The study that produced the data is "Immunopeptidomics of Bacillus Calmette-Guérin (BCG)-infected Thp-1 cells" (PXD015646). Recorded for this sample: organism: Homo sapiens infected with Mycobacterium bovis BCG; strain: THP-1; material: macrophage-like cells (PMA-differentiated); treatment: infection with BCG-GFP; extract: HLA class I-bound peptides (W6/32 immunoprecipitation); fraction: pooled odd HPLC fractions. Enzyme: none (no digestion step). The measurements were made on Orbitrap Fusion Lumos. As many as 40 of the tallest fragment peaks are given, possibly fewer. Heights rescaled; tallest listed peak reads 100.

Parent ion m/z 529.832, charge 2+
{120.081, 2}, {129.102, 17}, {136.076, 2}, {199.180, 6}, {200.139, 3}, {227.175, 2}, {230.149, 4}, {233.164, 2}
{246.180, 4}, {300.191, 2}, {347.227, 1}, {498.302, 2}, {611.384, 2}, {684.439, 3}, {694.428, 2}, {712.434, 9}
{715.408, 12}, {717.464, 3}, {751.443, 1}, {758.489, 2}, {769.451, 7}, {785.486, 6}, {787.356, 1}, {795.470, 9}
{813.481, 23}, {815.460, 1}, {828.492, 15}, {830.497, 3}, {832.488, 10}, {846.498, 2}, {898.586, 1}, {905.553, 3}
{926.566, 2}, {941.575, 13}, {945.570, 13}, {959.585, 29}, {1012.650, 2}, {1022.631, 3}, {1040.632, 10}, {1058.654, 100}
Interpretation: ILDRLTTKV, 0.99
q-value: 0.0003; Protein match: Synaptosomal-associated protein 29 (SNAP29, O95721); Protein positions: 233-241; Measured neutral mass: 1057.649 Da; Residues whose order the peaks leave open: none
Peaks accounted for: 199.180 a2, 227.175 b2, 246.180 y2, 347.227 y3, 498.302 b4, 611.384 b5, 684.439 a6, 694.428 b6-18, 712.434 b6, 717.464 y6, 785.486 a7, 795.470 b7-18, 813.481 b7, 815.460 y7-17, 832.488 y7, 941.575 b8, 945.570 y8, 1058.654 p